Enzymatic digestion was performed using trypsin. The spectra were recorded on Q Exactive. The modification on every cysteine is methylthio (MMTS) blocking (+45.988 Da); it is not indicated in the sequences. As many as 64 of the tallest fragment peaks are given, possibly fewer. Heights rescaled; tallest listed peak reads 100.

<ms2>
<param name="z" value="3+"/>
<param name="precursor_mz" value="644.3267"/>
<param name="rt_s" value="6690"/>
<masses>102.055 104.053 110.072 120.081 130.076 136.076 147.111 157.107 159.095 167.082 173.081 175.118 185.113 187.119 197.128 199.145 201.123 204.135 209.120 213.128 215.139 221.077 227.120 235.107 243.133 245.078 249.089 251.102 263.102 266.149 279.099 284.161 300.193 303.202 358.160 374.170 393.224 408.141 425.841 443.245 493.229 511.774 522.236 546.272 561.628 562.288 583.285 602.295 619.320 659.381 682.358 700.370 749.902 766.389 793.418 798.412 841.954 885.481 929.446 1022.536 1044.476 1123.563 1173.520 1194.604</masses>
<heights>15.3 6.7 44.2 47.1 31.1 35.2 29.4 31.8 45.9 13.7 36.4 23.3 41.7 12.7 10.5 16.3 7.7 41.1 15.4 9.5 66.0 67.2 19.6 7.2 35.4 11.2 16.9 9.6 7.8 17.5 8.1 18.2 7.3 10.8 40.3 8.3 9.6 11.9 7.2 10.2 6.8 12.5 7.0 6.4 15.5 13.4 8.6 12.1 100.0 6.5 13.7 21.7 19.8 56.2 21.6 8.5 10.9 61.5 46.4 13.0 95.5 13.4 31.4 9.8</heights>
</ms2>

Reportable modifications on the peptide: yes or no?
No, none.

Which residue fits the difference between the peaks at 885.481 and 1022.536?
Gap: 137.055 | Match: histidine (H) | Residue mass: 137.059

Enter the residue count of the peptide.
17 amino acid residues.

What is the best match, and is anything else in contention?
CVPSVIYTHPEVAWVGK, probability 99%

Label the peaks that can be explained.
102.055 immonium E, 110.072 immonium H, 136.076 immonium Y, 147.111 y1, 204.135 y2, 221.077 a2, 266.149 internal VPS-H2O, 284.161 internal VPS, 300.193 internal SVI, 303.202 y3, 443.245 y8 2+, 511.774 y9 2+, 562.288 y10 2+, 583.285 internal PEVAW, 659.381 y6, 682.358 internal PEVAWV, 700.370 y12 2+, 749.902 y13 2+, 793.418 y14 2+, 841.954 y15 2+, 885.481 y8, 1022.536 y9

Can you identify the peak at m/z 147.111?
At m/z 147.111: y1, corresponding to the last residue (K), charge 1+.

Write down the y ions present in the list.
y1, y2, y3, y6, y8, y9, y10, y12, y13, y14 and y15.

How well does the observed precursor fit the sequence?
The deviation from the calculated m/z of 644.3233 is +5.3 ppm.

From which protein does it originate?
Dihydrolipoyl dehydrogenase (RCJMB04_3f8, Q5ZM32), residues 387 to 403; it is shared, with other genes numbering 1.